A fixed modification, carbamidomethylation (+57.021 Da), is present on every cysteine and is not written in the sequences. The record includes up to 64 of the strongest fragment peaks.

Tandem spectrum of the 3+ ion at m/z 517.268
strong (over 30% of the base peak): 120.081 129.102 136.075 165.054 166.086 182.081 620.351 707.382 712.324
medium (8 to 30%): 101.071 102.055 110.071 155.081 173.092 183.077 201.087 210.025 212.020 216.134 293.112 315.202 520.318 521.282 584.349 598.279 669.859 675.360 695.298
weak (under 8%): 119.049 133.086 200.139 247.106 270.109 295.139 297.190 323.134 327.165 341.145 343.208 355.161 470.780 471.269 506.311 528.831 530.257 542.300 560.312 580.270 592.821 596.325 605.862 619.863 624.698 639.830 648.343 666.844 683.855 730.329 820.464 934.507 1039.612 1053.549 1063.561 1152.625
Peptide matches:
1) EASAKENISVRQAF: 99%
Chemical formula: C66H108N20O23
Matched intensity: 49%
Bonds covered: 8 of 13
Species: Homo sapiens
Peaks accounted for:
mz,ion
101.071,immonium Q
102.055,a(1)
120.081,immonium F
166.086,y(1)
173.092,a(2)
183.077,b(2)-18
200.139,internal AK
201.087,b(2)
270.109,b(3)-18
341.145,b(4)-18
343.208,internal SVR
471.269,internal SVRQ
521.282,y(4)
596.325,y(10)^2+
598.279,b(6)-18
620.351,y(5)
648.343,b(12)-18^2+
666.844,y(12)-17^2+
675.360,y(12)^2+
683.855,b(13)-18^2+
707.382,y(6)
712.324,b(7)-18
730.329,b(7)
820.464,y(7)
934.507,y(8)

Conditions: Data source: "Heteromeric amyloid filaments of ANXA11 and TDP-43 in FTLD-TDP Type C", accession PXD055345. Species: Homo sapiens. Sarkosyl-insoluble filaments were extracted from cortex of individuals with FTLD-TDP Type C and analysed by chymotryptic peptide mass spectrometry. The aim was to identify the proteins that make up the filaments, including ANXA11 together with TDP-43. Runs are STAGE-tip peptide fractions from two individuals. Sarkosyl-insoluble filaments, HFIP disassembly, urea, reduction/alkylation, chymotrypsin digestion, STAGE-tip fractionation (5-60% MeCN), nanoLC C18, Q Exactive Plus, DDA top15. The sample: material: prefrontal cortex, sarkosyl-insoluble filament extract; clinical group: FTLD-TDP type C; extract: sarkosyl-insoluble, chymotrypsin digest; fraction: 2. Enzymatic digestion was performed using chymotrypsin. Instrument used: Q Exactive Plus. Fragmentation used: HCD.